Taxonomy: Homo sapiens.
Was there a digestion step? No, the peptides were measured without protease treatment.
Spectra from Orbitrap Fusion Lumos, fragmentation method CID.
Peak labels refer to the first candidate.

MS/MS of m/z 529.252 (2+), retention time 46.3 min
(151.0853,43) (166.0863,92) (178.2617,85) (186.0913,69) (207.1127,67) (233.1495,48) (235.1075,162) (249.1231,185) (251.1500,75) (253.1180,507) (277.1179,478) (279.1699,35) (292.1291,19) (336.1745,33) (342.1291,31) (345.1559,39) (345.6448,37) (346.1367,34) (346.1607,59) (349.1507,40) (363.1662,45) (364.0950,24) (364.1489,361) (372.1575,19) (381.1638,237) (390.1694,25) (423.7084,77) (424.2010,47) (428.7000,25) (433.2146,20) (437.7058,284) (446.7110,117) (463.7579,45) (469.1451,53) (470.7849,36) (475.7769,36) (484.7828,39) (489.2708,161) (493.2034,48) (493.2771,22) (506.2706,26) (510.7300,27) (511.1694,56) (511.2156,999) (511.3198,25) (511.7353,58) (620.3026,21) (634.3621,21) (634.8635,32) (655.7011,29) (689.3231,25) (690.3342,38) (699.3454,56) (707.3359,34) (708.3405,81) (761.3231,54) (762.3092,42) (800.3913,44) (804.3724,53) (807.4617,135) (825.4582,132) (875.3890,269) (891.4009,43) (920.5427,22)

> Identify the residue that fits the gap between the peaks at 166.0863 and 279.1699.
A difference of 113.0836 is observed; it matches leucine or isoleucine (L/I), residue mass 113.0841.

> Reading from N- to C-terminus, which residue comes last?
Phenylalanine, symbol F.

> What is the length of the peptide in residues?
The peptide is 9 residues long.

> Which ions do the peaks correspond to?
y1 +F 166.0863 | y2 +I 279.1699 | y6 699.3454 | y7 +T 800.3913 | b7 2+ 390.1694 | b8 2+ +I 446.7110 | b3-NH3 342.1291 | b6-H2O 2+ 345.6448 | b6-NH3 2+ 346.1367 | b7-H2O 761.3231 | b7-NH3 762.3092 | b7-H2O 2+ 381.1638 | b8-NH3 875.3890 | b8-H2O 2+ 437.7058

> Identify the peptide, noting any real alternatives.
QETPDHAIF, highly likely

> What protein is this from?
Adipocyte enhancer-binding protein 1 (AEBP1, Q8IUX7), residues 804 to 812.

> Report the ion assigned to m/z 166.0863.
The ion y1 gives the peak at m/z 166.0863; it corresponds to the last residue (F), charge 1+.

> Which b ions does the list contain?
b7 and b8.